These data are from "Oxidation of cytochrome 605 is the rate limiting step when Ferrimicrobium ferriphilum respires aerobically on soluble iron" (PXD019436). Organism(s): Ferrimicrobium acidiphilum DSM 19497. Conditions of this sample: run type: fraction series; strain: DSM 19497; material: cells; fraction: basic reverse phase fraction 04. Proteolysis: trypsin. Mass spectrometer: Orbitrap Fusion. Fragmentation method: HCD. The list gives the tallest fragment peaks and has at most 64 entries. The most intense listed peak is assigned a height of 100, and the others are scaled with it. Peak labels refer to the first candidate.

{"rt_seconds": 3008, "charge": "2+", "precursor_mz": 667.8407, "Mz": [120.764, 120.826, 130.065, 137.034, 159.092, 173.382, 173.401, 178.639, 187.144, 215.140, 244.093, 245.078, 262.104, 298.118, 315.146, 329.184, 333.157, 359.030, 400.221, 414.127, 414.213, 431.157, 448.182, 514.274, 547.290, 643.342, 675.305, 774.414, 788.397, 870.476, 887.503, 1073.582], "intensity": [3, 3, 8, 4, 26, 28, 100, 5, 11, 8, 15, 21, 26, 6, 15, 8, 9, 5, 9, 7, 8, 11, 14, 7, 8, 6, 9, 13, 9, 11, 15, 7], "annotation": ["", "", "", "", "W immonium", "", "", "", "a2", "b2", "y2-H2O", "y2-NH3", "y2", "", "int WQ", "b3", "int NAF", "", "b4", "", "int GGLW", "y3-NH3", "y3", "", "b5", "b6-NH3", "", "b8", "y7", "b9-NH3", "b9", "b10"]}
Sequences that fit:
1. TLNAFLGGLWQD, 99%
Elemental formula: C62H91N15O18; Explained intensity: 57%; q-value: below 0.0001; Protein: Phage tail sheath protein (FEAC_28460, A0A0D8FR14); Protein's organism: Ferrimicrobium acidiphilum; Neutral mass: 1333.667 Da; Termini: one end was not made by the enzyme; Residues whose order the peaks leave open: T1-L2, L6-G8, Q11-D12